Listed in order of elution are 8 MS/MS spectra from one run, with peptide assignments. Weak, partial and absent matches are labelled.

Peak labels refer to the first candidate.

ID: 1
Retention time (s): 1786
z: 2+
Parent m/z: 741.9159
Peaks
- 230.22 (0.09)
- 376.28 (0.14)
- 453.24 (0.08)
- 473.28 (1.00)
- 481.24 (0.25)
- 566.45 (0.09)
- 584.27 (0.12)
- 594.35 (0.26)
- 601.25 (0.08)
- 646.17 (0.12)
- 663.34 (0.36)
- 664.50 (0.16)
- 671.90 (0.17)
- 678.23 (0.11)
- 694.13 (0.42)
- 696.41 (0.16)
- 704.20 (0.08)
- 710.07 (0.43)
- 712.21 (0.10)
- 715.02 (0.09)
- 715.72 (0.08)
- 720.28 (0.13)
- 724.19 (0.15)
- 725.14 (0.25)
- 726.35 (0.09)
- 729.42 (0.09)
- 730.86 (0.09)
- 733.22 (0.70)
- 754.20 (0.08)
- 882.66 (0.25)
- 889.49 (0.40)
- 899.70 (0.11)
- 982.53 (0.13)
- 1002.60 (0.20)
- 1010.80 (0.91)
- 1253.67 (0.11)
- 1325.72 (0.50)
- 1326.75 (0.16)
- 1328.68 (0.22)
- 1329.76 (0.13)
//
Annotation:
mz,ion
376.28,y1
473.28,y2
601.25,y3
729.42,y4
889.49,y5
1002.60,y6
481.24,b3
594.35,b4
754.20,b5
584.27,y3-NH3
453.24,a3
982.53,a7
733.22,precursor-H2O^2
Hits:
  (tmt)-GGHLC(cam)QQPK(tmt) (almost certain)
Bond coverage: 6 of 8 | Protein: Mucin-5B (MUC5B, Q9HC84) | Termini: one end was not made by the enzyme

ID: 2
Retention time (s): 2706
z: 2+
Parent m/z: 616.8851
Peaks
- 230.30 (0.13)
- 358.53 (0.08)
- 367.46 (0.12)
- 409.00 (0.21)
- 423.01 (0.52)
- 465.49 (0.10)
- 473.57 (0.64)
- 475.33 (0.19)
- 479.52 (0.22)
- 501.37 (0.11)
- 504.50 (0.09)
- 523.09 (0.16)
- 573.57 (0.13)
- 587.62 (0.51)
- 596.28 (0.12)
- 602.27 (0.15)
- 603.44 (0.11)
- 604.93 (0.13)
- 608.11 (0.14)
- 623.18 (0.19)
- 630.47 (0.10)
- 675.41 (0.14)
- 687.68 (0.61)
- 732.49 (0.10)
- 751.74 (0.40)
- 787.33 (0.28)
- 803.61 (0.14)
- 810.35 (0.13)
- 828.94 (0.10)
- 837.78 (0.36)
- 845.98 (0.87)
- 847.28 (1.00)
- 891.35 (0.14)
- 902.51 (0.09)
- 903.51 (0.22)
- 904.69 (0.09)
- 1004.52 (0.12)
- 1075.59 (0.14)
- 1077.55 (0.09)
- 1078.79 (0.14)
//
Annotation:
mz,ion
504.50,y2
732.49,y4
803.61,y5
902.51,y6
501.37,b3
630.47,b4
473.57,a3
608.11,precursor-H2O^2
Hits:
  (tmt)-TVAEVQK(tmt) (more likely than not)

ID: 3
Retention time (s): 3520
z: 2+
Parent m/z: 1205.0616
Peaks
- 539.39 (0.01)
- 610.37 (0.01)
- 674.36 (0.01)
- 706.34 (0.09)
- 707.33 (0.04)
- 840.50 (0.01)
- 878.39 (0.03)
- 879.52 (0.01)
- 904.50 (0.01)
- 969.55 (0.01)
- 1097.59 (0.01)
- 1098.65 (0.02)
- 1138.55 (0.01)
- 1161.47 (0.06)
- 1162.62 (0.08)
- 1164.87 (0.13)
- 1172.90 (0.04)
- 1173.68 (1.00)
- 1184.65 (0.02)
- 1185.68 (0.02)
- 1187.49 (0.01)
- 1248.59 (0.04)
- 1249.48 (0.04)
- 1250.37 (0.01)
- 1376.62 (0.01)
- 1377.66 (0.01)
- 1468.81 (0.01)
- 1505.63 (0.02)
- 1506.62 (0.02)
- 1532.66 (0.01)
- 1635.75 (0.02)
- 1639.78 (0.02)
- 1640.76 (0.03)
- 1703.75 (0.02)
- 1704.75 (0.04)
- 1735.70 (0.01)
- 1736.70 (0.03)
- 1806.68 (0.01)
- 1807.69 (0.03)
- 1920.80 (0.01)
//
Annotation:
mz,ion
706.34,y6
878.39,y8
1161.47,y11
674.36,b4
904.50,b6
1703.75,b14
707.33,y6 iso1
879.52,y8 iso1
Hits:
  (tmt)-M(ox)LLATEEQSPGEGDGNC(cam)VTR (highly likely)
Bond coverage: 5 of 19 | Protein: Ceruloplasmin (CP, P00450) | Termini: one end was not made by the enzyme

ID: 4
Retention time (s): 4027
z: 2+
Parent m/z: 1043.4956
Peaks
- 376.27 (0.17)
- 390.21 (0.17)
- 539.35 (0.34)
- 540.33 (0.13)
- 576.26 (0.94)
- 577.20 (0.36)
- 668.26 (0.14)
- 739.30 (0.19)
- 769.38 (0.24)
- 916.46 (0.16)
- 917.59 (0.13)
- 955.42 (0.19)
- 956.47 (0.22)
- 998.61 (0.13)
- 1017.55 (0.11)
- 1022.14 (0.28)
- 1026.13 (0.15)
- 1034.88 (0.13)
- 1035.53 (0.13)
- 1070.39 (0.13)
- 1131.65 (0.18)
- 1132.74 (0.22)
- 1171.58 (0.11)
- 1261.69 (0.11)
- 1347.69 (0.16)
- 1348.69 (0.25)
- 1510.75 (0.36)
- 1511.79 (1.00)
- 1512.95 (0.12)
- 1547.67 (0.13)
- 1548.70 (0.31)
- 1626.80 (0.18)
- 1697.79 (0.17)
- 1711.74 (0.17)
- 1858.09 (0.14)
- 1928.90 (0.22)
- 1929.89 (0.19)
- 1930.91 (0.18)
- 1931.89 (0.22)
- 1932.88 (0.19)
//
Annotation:
mz,ion
376.27,y1
539.35,y2
668.26,y3
769.38,y4
916.46,y5
1017.55,y6
1131.65,y7
1347.69,y9
1510.75,y10
390.21,b1
576.26,b3
739.30,b4
955.42,b6
1547.67,b11
540.33,y2 iso1
577.20,b3 iso1
Hits:
  (tmt)-C(cam)ADYSENTFTEYK(tmt) (almost certain)
Bond coverage: 10 of 12 | Termini: one end was not made by the enzyme

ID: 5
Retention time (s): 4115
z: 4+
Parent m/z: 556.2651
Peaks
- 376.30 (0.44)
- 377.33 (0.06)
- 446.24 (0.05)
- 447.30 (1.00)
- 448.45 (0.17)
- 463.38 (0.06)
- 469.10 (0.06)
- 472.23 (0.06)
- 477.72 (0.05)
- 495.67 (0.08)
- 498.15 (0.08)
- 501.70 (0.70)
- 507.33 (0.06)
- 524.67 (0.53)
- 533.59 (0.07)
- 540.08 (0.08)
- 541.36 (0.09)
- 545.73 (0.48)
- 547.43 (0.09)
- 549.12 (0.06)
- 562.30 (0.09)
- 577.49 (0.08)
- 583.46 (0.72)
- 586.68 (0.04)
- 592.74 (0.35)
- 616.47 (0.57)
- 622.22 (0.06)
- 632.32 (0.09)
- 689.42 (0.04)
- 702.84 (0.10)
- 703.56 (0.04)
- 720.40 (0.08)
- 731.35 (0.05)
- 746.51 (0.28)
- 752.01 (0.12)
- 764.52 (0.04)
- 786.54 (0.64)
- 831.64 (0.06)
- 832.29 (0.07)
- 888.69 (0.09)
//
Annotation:
mz,ion
376.30,y1
447.30,y2
720.40,y4
501.70,y6^2
702.84,y10^2
746.51,y11^2
472.23,b2
632.32,b3
731.35,b4
752.01,b11^2
888.69,b13^2
377.33,y1 iso1
448.45,y2 iso1
Hits:
  (tmt)-IEC(cam)VSAETTEDC(cam)IAK(tmt) + a calcium ion in place of two protons (+37.947 Da) (site open) (highly likely)
Protein: Serotransferrin (TF, P02787)

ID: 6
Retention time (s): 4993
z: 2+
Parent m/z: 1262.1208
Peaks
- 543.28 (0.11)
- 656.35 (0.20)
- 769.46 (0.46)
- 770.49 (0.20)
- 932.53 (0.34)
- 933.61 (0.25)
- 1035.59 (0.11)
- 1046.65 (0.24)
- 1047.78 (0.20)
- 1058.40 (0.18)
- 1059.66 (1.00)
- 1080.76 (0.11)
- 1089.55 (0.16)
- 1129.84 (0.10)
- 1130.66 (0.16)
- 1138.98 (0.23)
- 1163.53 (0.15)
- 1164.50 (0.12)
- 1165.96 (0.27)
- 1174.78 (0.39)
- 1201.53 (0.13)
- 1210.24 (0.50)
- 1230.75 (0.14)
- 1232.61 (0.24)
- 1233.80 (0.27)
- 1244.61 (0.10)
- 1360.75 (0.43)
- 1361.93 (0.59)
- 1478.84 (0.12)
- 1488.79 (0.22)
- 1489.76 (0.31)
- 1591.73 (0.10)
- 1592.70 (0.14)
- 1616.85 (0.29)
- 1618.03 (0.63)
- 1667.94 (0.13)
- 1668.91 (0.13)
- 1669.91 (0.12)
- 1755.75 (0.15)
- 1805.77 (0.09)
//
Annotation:
mz,ion
1035.59,y10
1163.53,y12
1591.73,y15
543.28,b3
656.35,b4
769.46,b5
932.53,b6
1046.65,b7
1232.61,b8
1360.75,b9
1488.79,b11
1616.85,b12
1089.55,y11-NH3
770.49,b5 iso1
933.61,b6 iso1
1047.78,b7 iso1
1164.50,y12 iso1
Hits:
  (tmt)-QGQIIYNWQGAQSTQDEVAAS (highly likely)
Bond coverage: 9 of 20 | Termini: one end was not made by the enzyme

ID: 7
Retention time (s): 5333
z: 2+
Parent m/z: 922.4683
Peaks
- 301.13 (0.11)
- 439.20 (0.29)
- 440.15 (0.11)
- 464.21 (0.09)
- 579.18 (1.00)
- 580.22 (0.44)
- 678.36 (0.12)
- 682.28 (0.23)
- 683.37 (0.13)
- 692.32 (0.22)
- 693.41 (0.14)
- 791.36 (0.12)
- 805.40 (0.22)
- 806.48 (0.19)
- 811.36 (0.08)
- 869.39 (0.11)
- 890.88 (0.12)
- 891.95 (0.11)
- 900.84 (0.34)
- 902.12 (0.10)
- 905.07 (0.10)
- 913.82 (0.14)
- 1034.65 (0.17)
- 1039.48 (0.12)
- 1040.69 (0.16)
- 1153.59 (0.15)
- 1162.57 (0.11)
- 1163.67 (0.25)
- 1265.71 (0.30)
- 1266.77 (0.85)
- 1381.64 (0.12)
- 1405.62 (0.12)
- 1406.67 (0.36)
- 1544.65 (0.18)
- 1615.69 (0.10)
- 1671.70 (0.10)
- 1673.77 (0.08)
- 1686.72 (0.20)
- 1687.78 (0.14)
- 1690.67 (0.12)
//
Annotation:
mz,ion
439.20,y3
682.28,y5
811.36,y6
1039.48,y8
1265.71,y10
301.13,b1
464.21,b2
579.18,b3
692.32,b4
805.40,b5
1162.57,b8
1405.62,b10
440.15,y3 iso1
580.22,b3 iso1
683.37,y5 iso1
Hits:
  (tmt)-AYDLLDIEQDTYR (almost certain)
Bond coverage: 8 of 12 | Protein: Syntaxin-binding protein 2 (STXBP2, Q15833) | Termini: one end was not made by the enzyme

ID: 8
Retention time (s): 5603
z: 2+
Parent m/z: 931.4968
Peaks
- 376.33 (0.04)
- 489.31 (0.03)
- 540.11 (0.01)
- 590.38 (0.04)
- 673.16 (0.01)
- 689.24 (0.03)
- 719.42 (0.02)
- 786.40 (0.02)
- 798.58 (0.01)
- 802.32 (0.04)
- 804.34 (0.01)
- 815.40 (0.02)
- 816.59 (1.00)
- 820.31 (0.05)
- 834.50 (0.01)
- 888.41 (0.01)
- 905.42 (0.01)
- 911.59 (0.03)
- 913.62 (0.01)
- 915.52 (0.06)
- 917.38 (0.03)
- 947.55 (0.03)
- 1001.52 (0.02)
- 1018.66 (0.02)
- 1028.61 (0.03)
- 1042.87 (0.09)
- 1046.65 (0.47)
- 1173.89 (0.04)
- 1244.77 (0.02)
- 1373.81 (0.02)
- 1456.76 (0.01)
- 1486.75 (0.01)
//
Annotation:
mz,ion
376.33,y1
719.42,y4
816.59,y5
1042.87,y7
1173.89,y8
1244.77,y9
689.24,b6
820.31,b7
1046.65,b9
1486.75,b13
911.59,y6-H2O
802.32,b7-H2O
915.52,b8-H2O
1028.61,b9-H2O
1018.66,a9
Hits:
  MEEVEAMLLPETLK(tmt) (almost certain)
Bond coverage: 6 of 13 | Protein: Alpha-1-antichymotrypsin (SERPINA3, P01011)

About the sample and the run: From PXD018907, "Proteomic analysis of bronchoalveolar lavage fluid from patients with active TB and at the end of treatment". Origin (species): Homo sapiens. Exploratory study of the host proteome in bronchoalveolar lavage fluid supernatant from tuberculosis patients, comparing active pretreatment TB cases with clinically cured patients at the end of standard 6-month therapy (one of whom later relapsed). All ten patient samples were multiplexed in a single TMT 10-plex set and fractionated into 10 fractions before LC-MS. Sample conditions: material: bronchoalveolar lavage fluid supernatant; mixed groups: active TB pretreatment and end of treatment in one TMT set; extract: albumin and IgG depleted, C18 StageTip fractionated peptides; fraction: fraction 3. Proteins were digested with trypsin. Mass spectrometer Orbitrap Fusion Lumos, fragmentation CID. Low-resolution MS/MS; allow 0.5 m/z on fragment masses.